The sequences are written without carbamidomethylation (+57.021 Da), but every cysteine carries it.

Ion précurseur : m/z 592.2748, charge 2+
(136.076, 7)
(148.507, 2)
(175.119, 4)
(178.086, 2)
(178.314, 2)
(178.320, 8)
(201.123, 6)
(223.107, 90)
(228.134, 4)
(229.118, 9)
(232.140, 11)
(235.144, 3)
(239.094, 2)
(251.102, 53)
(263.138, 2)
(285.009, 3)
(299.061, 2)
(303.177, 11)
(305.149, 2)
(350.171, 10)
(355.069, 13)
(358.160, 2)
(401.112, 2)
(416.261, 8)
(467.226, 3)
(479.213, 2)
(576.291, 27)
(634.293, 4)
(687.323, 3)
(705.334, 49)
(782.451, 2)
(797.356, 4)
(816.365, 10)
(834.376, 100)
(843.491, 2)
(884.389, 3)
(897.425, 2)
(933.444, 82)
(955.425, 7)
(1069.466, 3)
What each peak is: 175.119 y1 +R; 232.140 y2 +G; 303.177 y3 +A; 416.261 y4 +L; 576.291 y5 +C; 705.334 y6 +E; 834.376 y7 +E; 933.444 y8 +V; 467.226 y8^2; 251.102 b2 +SY; 350.171 b3 +V; 479.213 b4 +E; 687.323 y6-H2O; 816.365 y7-H2O; 223.107 a2; 201.123 internal-VE-CO; 229.118 internal-VE; 235.144 internal-YV-CO; 263.138 internal-YV; 358.160 internal-VEE; 136.076 Imm-Y
Assignment: SYVEECLAGR - 0.99
Bonds covered: 8 of 9
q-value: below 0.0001
Precursor neutral mass: 1182.535 Da
Residues whose order the peaks leave open: S1-Y2

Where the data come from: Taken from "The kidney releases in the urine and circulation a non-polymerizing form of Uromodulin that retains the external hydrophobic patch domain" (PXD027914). Sample conditions: organism: Homo sapiens; method: Orbitrap Fusion Lumos, trypsin digest, EThcD. The protease used was trypsin. Ions fragmented via HCD.